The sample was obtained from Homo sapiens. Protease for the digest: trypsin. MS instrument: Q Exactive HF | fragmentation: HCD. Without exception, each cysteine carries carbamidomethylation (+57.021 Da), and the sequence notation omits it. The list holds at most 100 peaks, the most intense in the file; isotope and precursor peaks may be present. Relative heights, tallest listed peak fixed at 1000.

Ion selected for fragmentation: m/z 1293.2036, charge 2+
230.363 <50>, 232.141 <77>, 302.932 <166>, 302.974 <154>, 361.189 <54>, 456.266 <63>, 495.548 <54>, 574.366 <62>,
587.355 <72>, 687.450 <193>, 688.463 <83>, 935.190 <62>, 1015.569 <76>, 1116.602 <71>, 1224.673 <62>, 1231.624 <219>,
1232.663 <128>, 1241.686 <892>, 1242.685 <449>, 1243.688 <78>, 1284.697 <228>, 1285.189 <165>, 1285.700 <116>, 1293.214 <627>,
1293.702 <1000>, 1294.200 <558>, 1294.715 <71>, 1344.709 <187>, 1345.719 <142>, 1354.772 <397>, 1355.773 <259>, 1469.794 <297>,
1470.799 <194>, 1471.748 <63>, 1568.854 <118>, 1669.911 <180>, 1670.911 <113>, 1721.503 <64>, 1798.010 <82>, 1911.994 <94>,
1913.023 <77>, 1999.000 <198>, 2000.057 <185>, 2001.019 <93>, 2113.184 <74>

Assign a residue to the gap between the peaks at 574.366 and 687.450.
A gap of 113.084 fits leucine or isoleucine (L/I), residue mass 113.084.

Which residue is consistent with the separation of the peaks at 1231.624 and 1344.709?
The residue mass of leucine or isoleucine (L/I) is 113.084, which matches the gap of 113.085.

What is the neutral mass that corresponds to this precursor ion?
The value is 2584.393 Da, the product of (m/z − 1.00728) and 2.

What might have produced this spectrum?
MKTILSNQTVDIPENVDITLKGR (confidence 99%)

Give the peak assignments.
{"232.141": "y2+", "361.189": "b3+", "456.266": "b4-H2O+", "574.366": "y5+", "587.355": "b5+", "687.450": "y6+", "1015.569": "y9+", "1116.602": "b10+", "1224.673": "y11-NH3+", "1231.624": "b11+", "1241.686": "y11+", "1242.685": "y11+ M+1", "1243.688": "y11+ M+2", "1284.697": "precursor-NH3++", "1285.189": "precursor-NH3++ M+1", "1285.700": "precursor-NH3++ M+2", "1344.709": "b12+", "1345.719": "b12+ M+1", "1354.772": "y12+", "1355.773": "y12+ M+1", "1469.794": "y13+", "1470.799": "y13+ M+1", "1568.854": "y14+", "1669.911": "y15+", "1670.911": "y15+ M+1", "1911.994": "y17+", "1999.000": "y18+"}